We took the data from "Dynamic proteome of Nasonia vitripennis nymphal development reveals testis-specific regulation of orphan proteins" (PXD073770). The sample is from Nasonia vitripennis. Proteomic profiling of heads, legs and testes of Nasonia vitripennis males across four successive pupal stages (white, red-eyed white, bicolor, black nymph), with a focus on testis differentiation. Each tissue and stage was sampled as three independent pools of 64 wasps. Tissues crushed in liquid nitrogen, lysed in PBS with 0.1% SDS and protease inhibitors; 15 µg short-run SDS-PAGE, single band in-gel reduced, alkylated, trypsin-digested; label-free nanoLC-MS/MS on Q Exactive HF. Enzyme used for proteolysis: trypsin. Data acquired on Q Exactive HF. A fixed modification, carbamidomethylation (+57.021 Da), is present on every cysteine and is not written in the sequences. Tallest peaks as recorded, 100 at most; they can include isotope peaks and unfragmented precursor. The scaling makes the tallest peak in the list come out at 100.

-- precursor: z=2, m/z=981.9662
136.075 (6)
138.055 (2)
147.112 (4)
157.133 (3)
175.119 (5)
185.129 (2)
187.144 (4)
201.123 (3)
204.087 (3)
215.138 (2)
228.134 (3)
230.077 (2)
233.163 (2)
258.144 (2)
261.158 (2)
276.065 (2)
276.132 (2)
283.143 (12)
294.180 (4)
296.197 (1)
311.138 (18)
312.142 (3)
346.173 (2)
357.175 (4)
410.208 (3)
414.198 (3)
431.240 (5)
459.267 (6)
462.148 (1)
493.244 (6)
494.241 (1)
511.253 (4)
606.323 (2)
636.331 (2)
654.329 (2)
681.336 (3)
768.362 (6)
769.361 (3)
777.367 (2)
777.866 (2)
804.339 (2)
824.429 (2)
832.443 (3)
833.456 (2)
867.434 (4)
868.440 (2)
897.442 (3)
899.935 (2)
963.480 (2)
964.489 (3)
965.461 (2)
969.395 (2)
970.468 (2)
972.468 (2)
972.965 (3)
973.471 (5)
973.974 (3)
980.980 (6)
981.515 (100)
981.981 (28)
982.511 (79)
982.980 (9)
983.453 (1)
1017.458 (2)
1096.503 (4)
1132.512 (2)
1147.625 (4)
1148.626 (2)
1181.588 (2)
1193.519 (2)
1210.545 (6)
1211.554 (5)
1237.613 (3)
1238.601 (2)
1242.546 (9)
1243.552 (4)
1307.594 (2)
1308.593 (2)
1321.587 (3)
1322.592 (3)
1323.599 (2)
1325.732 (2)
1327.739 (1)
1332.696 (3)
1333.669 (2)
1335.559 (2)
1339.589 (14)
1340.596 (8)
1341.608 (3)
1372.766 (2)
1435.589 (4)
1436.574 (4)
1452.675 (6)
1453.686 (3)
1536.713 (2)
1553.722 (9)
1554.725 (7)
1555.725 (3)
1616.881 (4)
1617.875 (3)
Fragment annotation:
| m/z | ion |
|---|---|
| 147.11 | y1 |
| 294.18 | y2 |
| 431.24 | y3 |
| 681.34 | y5 |
| 768.36 | y6 |
| 1210.55 | y10 |
| 1339.59 | y11 |
| 1452.68 | y12 |
| 1553.72 | y13 |
| 777.37 | y13^2+ |
| 311.14 | b2 |
| 410.21 | b3 |
| 511.25 | b4 |
| 867.43 | b7 |
| 1096.50 | b9 |
| 1193.52 | y10-NH3 |
| 1321.59 | y11-H2O |
| 1536.71 | y13-NH3 |
| 493.24 | b4-H2O |
| 606.32 | b5-H2O |
| 283.14 | a2 |
| 187.14 | int. TI-CO |
| 201.12 | int. VT |
| 215.14 | int. TI |
| 230.08 | int. ND |
| 357.18 | int. IEN |
| 136.08 | Y immonium |
| 312.14 | b2 isotope |
| 769.36 | y6 isotope |
| 777.87 | y13^2+ isotope |
| 868.44 | b7 isotope |
| 1211.55 | y10 isotope |
| 1322.59 | y11-H2O isotope |
| 1323.60 | y11-H2O 2nd isotope |
| 1340.60 | y11 isotope |
| 1341.61 | y11 2nd isotope |
| 1453.69 | y12 isotope |
| 1554.73 | y13 isotope |
| 1555.73 | y13 2nd isotope |
Proposed sequence: FYVTIENNDVSSYHFK
Confidence in the match: 0.99
Lower-ranked matches: none close
Mods: none; Elemental formula: C91H127N21O28; Calculated mass: 1961.9159 Da; Cleavages seen: 12 of 15; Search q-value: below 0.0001; Source protein: Apolipophorins (100120378, A0A7M7G5E8)